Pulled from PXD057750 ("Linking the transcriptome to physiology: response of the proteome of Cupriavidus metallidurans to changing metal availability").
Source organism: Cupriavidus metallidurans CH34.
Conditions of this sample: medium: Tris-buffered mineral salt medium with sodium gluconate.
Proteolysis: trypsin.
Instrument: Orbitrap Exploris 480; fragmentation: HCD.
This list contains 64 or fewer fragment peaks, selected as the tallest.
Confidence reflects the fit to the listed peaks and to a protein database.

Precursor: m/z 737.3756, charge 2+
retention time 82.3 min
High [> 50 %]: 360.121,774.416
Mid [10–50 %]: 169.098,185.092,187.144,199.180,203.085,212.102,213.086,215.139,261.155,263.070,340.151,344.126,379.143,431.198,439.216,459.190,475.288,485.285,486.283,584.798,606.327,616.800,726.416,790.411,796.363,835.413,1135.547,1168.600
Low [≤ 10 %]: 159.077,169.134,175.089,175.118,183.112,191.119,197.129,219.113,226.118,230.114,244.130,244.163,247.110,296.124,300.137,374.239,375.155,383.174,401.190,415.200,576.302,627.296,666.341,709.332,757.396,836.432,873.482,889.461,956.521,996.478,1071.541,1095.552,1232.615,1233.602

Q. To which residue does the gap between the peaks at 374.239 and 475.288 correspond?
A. Peak-to-peak difference 101.049; matches threonine (T), residue mass 101.048.

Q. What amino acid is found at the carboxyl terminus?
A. K, that is, lysine.

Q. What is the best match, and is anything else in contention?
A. AGLPDM(ox)VPAMTINK
Conf.: 0.99

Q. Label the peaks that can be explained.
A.
y2 +NK 261.155
y3 +I 374.239
y4 +T 475.288
y5 +M 606.327
y7 +PA 774.416
y8 +V 873.482
y10 +DM(ox) 1135.547
y11²⁺ +P 616.800
y2-NH3 244.130
y7-NH3 757.396
y9-CH4SO 956.521
y10-CH4SO 1071.541
y11-CH4SO 1168.600
int PAM 300.137
int PDM(ox) 360.121
int M(ox)VPA 415.200
int PDM(ox)V 459.190

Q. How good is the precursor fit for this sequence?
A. Calculation gives m/z 737.3756, hence an error of -0.1 ppm.